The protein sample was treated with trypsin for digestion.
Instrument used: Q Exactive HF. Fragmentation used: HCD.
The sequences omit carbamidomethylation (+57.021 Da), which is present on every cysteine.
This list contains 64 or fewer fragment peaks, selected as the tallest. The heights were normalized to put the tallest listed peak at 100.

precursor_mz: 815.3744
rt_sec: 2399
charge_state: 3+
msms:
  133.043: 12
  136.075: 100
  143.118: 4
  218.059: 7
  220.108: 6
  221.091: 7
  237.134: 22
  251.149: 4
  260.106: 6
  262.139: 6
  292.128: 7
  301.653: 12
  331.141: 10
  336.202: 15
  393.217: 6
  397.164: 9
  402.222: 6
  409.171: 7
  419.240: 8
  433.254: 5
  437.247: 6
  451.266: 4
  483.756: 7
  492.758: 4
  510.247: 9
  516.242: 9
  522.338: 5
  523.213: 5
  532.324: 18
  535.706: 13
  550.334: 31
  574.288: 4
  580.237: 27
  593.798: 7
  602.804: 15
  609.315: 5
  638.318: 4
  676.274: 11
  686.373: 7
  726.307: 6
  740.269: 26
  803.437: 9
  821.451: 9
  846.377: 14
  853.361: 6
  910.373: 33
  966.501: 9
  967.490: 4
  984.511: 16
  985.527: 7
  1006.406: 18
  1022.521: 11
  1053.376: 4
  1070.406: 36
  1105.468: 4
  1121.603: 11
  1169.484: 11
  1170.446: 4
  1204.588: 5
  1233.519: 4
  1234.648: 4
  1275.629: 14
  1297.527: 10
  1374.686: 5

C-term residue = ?
K, lysine.

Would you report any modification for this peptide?
The answer is yes: oxidation on M20.

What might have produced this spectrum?
VHVTLPSSYYGAVCGLCGNM[+15.9949]DK, 99%

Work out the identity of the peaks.
262.14 -> y2, 409.17 -> y3, 523.21 -> y4, 580.24 -> y5, 740.27 -> y6, 853.36 -> y7, 910.37 -> y8, 1070.41 -> y9, 535.71 -> y9²⁺, 1169.48 -> y10, 1297.53 -> y12, 237.13 -> b2, 336.20 -> b3, 437.25 -> b4, 550.33 -> b5, 821.45 -> b8, 984.51 -> b9, 492.76 -> b9²⁺, 574.29 -> b10²⁺, 1204.59 -> b11, 602.80 -> b11²⁺, 1275.63 -> b12, 638.32 -> b12²⁺, 1374.69 -> b13, 516.24 -> y5-CH4SO, 676.27 -> y6-CH4SO, 846.38 -> y8-CH4SO, 1006.41 -> y9-CH4SO, 1053.38 -> y9-NH3, 1105.47 -> y10-CH4SO, 419.24 -> b4-H2O, 532.32 -> b5-H2O, 803.44 -> b8-H2O, 402.22 -> b8-H2O²⁺, 966.50 -> b9-H2O, 483.76 -> b9-H2O²⁺, 593.80 -> b11-H2O²⁺, 522.34 -> a5, 218.06 -> internal-CG, 221.09 -> internal-YG, 260.11 -> internal-VC, 292.13 -> internal-YGA, 331.14 -> internal-AVC, 451.27 -> internal-HVTL, 133.04 -> immonium C(cam), 136.08 -> immonium Y